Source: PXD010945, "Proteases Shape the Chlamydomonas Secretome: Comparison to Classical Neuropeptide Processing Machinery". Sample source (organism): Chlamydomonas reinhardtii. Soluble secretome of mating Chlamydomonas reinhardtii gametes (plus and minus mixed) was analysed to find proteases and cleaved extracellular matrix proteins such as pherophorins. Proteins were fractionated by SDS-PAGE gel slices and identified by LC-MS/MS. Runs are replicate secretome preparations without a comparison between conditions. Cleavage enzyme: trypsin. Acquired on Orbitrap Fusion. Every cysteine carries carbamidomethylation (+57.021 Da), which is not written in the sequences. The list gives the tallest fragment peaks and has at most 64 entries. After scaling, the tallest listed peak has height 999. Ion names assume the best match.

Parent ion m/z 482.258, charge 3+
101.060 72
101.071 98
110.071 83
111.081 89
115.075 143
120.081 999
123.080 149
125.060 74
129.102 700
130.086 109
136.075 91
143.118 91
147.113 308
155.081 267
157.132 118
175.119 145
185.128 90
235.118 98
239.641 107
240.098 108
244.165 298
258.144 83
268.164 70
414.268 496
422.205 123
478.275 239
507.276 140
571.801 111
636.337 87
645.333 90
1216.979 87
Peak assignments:
imm. H	110.071
imm. F	120.081
y1-H2O	129.102
y1-NH3	130.086
y1	147.113
y4(2+)	239.641
y2	244.165
y4	478.275
y6	636.337
Candidates, best first:
  KFFLGTDSAPHPK, probability 90%
Intensity explained: 51%
Cleavages seen: 4 of 12
Source protein: Dihydroorotase, mitochondrial (CHLRE_11g467550v5, A0A2K3D822)
Protein positions: 287-299
Taxon: Chlamydomonas reinhardtii
Precursor neutral mass: 1443.752 Da